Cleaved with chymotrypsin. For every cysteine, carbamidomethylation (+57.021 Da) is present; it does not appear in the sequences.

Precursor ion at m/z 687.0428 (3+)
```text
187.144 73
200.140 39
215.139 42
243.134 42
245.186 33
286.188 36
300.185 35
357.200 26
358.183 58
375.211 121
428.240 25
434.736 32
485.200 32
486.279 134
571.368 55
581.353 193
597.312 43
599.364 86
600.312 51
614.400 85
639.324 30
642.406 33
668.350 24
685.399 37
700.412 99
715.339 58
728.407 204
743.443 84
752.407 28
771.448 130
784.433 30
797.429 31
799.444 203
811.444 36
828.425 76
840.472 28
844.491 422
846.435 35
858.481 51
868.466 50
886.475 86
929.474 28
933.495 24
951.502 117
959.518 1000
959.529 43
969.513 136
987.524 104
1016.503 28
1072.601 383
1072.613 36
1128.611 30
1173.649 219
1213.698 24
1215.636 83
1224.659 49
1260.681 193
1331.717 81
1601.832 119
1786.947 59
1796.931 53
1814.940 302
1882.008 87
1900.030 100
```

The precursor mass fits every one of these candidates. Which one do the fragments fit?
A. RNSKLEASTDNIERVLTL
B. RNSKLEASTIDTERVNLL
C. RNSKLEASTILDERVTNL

Chosen: B (RNSKLEASTIDTERVNLL). Counting the matched b and y ions gives 12 for A, 20 for B and 15 for C.

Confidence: 99%
What each peak is: 245.186: y2; 614.400: y5; 743.443: y6; 844.491: y7; 959.518: y8; 1072.601: y9; 1173.649: y10; 1260.681: y11; 1331.717: y12; 358.183: b3; 486.279: b4; 599.364: b5; 300.185: b5++; 728.407: b6; 799.444: b7; 886.475: b8; 987.524: b9; 1215.636: b11; 1601.832: b14; 1814.940: b16; 581.353: b5-H2O; 868.466: b8-H2O; 434.736: b8-H2O++; 969.513: b9-H2O; 1796.931: b16-H2O; 571.368: a5; 700.412: a6; 771.448: a7; 858.481: a8; 959.529: a9; 1786.947: a16; 187.144: int. TI-CO; 215.139: int. TI; 243.134: int. LE